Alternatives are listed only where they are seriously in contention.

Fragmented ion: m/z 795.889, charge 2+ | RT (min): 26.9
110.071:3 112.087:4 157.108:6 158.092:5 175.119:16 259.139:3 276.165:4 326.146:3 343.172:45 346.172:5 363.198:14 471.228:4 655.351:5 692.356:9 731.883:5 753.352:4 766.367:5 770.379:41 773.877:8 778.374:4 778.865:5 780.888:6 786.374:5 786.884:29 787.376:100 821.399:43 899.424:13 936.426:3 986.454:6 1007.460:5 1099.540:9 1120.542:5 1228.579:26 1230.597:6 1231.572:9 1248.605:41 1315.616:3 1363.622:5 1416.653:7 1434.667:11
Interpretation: RADQLADESLESTR
Confidence in the match: 99%
PTMs: none; Elemental formula: C63H107N21O27; Protein: Synaptosomal-associated protein 25 (SNAP25, P60880); Position in protein: 17-30
Peak labels: 112.087 is R-NH3 immonium | 157.108 is y1-H2O+ | 158.092 is y1-NH3+ | 175.119 is y1+ | 259.139 is y2-NH3+ | 276.165 is y2+ | 326.146 is b3-NH3+ | 343.172 is b3+ | 346.172 is y3-NH3+ | 363.198 is y3+ | 471.228 is b4+ | 655.351 is b6+ | 692.356 is y6+ | 753.352 is b7-NH3+ | 770.379 is b7+ | 786.884 is precursor-H2O++ | 787.376 is precursor-NH3++ | 821.399 is y7+ | 899.424 is b8+ | 936.426 is y8+ | 986.454 is b9+ | 1007.460 is y9+ | 1099.540 is b10+ | 1120.542 is y10+ | 1228.579 is b11+ | 1230.597 is y11-H2O+ | 1231.572 is y11-NH3+ | 1248.605 is y11+ | 1315.616 is b12+ | 1363.622 is y12+ | 1416.653 is b13+ | 1434.667 is y13+

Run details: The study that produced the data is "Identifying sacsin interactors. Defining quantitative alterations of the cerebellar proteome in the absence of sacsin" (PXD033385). Species in the dataset: Homo sapiens and Mus musculus. The proteins were cleaved with trypsin. Precursors were fragmented using HCD.